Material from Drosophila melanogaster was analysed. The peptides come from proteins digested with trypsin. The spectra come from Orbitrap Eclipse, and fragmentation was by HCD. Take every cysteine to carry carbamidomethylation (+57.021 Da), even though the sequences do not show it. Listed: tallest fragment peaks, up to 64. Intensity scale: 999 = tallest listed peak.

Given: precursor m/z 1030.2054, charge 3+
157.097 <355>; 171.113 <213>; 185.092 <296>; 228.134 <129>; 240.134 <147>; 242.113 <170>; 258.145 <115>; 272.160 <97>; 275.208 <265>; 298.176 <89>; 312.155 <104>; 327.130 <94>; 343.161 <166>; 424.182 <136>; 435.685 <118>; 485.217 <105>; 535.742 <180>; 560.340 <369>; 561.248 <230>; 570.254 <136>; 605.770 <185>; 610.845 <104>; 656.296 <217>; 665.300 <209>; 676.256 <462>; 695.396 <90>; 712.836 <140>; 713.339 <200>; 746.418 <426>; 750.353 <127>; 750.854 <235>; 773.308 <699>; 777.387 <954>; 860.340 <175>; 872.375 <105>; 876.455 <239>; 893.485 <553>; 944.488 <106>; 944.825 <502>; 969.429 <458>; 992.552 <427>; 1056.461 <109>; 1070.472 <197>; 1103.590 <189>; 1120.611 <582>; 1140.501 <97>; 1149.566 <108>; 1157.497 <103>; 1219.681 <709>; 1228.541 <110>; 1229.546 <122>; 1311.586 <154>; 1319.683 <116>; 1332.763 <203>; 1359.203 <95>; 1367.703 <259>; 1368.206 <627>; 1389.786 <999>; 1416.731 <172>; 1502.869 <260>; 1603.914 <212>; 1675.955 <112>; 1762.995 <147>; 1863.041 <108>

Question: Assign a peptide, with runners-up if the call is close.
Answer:
1. AVSPPGGDFSDPVTSATLGIVQVFWGLDKK, very strong, 99%

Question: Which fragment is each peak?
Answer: internal SP-CO at 157.097; b2 at 171.113; internal SP at 185.092; internal VQ at 228.134; b3-H2O at 240.134; b3 at 258.145; y5-NH3 2+ at 272.160; y2 at 275.208; internal PVT at 298.176; internal DPV at 312.155; internal PGGD at 327.130; internal PPGGD at 424.182; y5 at 560.340; y12 2+ at 695.396; y6 at 746.418; y7-NH3 at 876.455; y7 at 893.485; y27 3+ at 944.488; y8 at 992.552; y9-NH3 at 1103.590; y9 at 1120.611; y10 at 1219.681; y11 at 1332.763; y26-NH3 2+ at 1359.203; y26 2+ at 1367.703; y26 2+ 13C at 1368.206; y12 at 1389.786; y13 at 1502.869; y14 at 1603.914; y17 at 1863.041